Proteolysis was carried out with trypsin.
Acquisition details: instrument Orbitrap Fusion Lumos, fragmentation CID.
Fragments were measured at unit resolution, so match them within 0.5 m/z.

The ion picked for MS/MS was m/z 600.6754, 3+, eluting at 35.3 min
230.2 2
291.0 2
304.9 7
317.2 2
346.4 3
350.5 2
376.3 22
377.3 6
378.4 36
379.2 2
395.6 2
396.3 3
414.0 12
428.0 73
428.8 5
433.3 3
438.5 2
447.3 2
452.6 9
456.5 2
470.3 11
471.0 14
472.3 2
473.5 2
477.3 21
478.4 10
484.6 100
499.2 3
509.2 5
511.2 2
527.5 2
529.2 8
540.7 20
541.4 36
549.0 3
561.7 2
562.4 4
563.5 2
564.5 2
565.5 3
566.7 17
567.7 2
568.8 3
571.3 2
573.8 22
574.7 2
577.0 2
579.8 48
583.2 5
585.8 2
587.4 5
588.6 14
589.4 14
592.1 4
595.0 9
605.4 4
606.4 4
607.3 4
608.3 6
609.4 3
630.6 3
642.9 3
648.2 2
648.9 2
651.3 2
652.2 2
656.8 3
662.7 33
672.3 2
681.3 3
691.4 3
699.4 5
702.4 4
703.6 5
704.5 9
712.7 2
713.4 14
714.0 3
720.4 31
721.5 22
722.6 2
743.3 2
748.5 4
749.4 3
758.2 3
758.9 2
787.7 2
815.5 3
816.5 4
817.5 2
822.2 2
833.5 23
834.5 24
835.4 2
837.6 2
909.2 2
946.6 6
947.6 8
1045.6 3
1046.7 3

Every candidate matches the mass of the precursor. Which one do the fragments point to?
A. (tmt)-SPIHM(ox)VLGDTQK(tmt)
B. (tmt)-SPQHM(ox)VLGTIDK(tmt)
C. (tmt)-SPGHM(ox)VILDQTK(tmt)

Option C. b and y ion matches: 10 for A, 6 for B and 19 for C.

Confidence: secure
Peak annotations: 376.3 -> y1 +K(tmt) | 477.3 -> y2 +T | 605.4 -> y3 +Q | 720.4 -> y4 +D | 833.5 -> y5 +L | 946.6 -> y6 +I | 1045.6 -> y7 +V | 317.2 -> b1 +(tmt)-S | 608.3 -> b4 +PGH | 378.4 -> b5²⁺ +M(ox) | 428.0 -> b6²⁺ +V | 484.6 -> b7²⁺ +I | 540.7 -> b8²⁺ +L | 662.7 -> b10²⁺ +DQ | 713.4 -> b11²⁺ +T | 587.4 -> y3-H2O | 702.4 -> y4-H2O | 815.5 -> y5-H2O | 816.5 -> y5-NH3 | 396.3 -> b2-H2O | 595.0 -> precursor-H2O³⁺ | 377.3 -> y1 M+1 | 609.4 -> b4 M+1 | 817.5 -> y5-NH3 M+1